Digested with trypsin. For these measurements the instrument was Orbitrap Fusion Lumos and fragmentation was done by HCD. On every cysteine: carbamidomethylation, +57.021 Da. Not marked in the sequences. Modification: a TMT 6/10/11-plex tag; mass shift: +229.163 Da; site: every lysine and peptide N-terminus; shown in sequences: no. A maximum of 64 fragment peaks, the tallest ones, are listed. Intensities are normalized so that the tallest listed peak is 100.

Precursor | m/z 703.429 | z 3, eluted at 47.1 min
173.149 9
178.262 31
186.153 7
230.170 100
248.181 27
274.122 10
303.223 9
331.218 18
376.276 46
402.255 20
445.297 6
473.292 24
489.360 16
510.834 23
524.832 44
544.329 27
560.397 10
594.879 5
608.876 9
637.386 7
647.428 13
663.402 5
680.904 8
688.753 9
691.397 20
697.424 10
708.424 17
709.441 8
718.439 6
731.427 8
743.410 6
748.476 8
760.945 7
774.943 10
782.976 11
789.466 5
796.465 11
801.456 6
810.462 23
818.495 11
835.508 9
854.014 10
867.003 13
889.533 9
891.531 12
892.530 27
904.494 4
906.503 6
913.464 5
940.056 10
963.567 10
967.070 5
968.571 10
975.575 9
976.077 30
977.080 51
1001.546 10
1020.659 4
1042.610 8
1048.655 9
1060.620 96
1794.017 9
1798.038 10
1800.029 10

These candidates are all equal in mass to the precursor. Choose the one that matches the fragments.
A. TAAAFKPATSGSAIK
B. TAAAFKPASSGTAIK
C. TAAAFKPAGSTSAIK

It's C: TAAAFKPAGSTSAIK. Matched b and y ions stand at 24 for A, 22 for B and 28 for C.

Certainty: almost certain
Fragment annotation: 230.170 [whole tag], 1060.620 [y9], 376.276 [y1], 524.832 [b6++], 892.530 [y7], 544.329 [b4], 473.292 [b3], 810.462 [b13++], 691.397 [b5], 402.255 [b2], 331.218 [b1], 489.360 [y2], 647.428 [y4], 867.003 [b14++], 782.976 [y11++], 818.495 [y12++], 774.943 [b12++], 854.014 [y13++], 963.567 [y8], 697.424 [p-H2O+++], 560.397 [y3], 835.508 [y6], 1048.655 [b6], 889.533 [y14++], 608.876 [b8++], 303.223 [a1], 680.904 [b10++], 731.427 [b11++], 709.441 [y10++], 748.476 [y5], 1042.610 [y9-H2O], 637.386 [b9++], 801.456 [b13-H2O++], 445.297 [a3], 663.402 [a5], 1020.659 [a6]